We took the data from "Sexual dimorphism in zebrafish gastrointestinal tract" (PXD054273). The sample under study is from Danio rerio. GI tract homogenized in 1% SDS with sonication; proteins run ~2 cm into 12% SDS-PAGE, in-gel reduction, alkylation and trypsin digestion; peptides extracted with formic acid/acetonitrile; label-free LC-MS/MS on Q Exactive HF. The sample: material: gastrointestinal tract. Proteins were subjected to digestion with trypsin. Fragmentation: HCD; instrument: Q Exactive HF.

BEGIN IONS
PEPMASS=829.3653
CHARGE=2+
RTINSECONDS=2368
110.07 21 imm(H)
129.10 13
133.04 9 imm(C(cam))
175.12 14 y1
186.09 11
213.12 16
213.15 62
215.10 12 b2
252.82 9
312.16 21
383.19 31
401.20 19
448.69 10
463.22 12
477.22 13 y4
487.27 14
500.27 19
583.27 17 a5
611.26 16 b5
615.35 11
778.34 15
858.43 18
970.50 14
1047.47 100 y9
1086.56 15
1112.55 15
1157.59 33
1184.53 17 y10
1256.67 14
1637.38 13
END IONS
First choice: DVVC[+57.0215]HPTAWDMGNR
Chance of being right: 90%
Modified residues: carbamidomethylation on C4
Chemical formula: C69H104N22O22S2
Calculated mass: 1656.7137 Da
Error: +1.4 ppm
Share of listed intensity explained: 36%
Bonds covered: 5 of 13
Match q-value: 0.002
Taxon: Danio rerio
Precursor neutral mass: 1656.716 Da